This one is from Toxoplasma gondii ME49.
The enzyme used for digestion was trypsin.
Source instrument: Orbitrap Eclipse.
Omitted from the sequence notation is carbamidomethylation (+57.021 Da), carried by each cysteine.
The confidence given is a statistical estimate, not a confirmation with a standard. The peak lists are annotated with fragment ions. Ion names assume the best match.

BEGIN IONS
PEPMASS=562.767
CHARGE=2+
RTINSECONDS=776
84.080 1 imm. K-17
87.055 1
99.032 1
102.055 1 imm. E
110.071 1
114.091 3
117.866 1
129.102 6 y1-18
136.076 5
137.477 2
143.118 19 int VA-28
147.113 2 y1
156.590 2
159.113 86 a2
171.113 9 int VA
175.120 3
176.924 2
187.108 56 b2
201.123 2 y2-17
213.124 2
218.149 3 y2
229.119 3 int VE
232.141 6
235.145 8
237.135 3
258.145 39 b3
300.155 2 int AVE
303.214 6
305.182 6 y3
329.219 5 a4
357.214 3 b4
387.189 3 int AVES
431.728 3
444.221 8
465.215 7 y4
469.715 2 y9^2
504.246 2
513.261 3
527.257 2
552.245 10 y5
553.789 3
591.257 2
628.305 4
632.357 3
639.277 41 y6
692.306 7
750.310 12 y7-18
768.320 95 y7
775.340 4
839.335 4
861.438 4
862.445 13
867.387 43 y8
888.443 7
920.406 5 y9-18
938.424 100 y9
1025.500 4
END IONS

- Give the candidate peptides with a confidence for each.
  SVAVESSCSAK
Confidence: 99%

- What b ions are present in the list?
  b2, b3 and b4.

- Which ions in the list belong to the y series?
  y1, y2, y3, y4, y5, y6, y7, y8 and y9.

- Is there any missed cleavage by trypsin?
  Missed cleavages: none.

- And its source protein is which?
  E1 ubiquitin-activating enzyme (TGME49_290290, S8G8F6), residues 1066 to 1076.